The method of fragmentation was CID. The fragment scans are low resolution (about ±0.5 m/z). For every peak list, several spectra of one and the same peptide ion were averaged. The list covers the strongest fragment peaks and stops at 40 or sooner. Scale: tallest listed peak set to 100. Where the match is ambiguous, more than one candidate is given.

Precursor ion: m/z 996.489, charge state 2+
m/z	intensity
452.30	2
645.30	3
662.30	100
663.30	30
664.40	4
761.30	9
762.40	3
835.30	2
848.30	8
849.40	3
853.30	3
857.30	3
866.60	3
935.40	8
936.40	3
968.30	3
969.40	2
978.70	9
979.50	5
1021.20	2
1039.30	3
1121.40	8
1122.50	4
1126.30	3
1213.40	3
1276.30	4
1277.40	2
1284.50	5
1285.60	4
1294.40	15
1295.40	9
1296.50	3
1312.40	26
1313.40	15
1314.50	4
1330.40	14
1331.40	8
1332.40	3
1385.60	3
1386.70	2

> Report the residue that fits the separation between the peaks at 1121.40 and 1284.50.
It works out to 163.10, which fits tyrosine (Y) (residue mass 163.06).

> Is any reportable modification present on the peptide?
No, none to report.

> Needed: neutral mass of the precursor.
1990.963 Da, where the mass equals 2 times (m/z − 1.00728).

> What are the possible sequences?
1. LFTSGTTYDASSVPLYNR, confident

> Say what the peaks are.
645.30: y5-NH3+, 662.30: y5+, 663.30: y5+ isotope, 761.30: y6+, 762.40: y6+ isotope, 848.30: y7+, 849.40: y7+ isotope, 853.30: b8-H2O+, 857.30: y16-H2O++, 935.40: y8+, 936.40: y8+ isotope, 968.30: b9-H2O+, 1039.30: b10-H2O+, 1121.40: y10+, 1122.50: y10+ isotope, 1126.30: b11-H2O+, 1213.40: b12-H2O+, 1284.50: y11+, 1285.60: y11+ isotope, 1312.40: b13-H2O+, 1313.40: b13-H2O+ isotope, 1330.40: b13+, 1331.40: b13+ isotope, 1385.60: y12+, 1386.70: y12+ isotope

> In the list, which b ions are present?
b13.